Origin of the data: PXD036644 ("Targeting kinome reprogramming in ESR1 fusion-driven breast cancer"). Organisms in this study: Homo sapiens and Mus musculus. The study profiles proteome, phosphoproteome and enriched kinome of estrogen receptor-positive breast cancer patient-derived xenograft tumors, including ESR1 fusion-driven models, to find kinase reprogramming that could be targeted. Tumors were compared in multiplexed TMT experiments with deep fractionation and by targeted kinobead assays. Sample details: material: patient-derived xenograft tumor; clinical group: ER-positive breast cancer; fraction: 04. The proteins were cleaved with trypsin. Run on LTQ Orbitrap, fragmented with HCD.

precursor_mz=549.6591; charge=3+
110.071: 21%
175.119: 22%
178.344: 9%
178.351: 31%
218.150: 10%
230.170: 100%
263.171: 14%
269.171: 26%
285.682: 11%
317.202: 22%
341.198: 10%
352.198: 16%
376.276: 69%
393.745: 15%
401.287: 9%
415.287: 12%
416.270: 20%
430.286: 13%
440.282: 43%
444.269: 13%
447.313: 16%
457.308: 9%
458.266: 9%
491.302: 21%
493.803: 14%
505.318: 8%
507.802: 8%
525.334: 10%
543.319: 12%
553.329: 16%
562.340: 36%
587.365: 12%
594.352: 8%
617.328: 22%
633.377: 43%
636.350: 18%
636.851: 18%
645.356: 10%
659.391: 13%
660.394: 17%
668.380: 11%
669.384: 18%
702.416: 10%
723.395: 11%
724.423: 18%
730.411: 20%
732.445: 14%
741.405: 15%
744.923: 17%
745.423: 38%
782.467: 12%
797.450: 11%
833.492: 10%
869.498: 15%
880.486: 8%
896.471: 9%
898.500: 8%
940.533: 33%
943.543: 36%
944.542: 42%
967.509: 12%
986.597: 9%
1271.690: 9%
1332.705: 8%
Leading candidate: [+229.1629]-ARPPYTVAADK[+229.1629]
How sure: confident, 99%
Formula: C69[13C]8H125N17[15N]2O20
Explained intensity: 40%
Bond coverage: 7 of 10
Observed mass: 1645.955 Da
Stretches of unproven order: A1-R2, P3-Y5
Assigned peaks: tag ion 230.170, b3-17^2 269.171, b4-18^2 317.202, y1 376.276, b2-17 440.282, b2 457.308, b6^2 458.266, y2 491.302, b7^2 507.802, b8^2 543.319, y3 562.340, y4 633.377, b10^2 636.350, b10^2 13C 636.851, y5 732.445, b5-17 797.450, y6 833.492, b6-17 898.500, b10 1271.690